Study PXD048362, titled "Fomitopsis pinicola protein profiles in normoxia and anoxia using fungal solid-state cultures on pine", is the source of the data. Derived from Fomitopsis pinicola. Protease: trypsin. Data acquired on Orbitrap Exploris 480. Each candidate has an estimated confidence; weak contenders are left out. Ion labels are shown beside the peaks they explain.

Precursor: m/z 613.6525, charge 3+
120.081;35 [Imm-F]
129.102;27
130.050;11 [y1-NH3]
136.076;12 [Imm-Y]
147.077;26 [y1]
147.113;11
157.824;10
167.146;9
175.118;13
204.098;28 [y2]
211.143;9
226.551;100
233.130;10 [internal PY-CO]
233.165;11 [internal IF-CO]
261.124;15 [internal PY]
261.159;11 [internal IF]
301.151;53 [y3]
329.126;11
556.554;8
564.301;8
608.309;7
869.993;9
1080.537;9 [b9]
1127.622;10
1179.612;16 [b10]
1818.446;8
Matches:
1) KPHLIFNDDVPYVPGQ	90%
Chemical formula: C86H127N21O24
Monoisotopic mass: 1837.9363 Da
Bonds covered: 5 of 15
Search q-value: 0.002
Protein: Glycoside hydrolase family 125 protein (FOMPIDRAFT_160163, S8EEV8)
Protein positions: 489-504
Order not fixed by the main ion series: K1-D9, P11-V13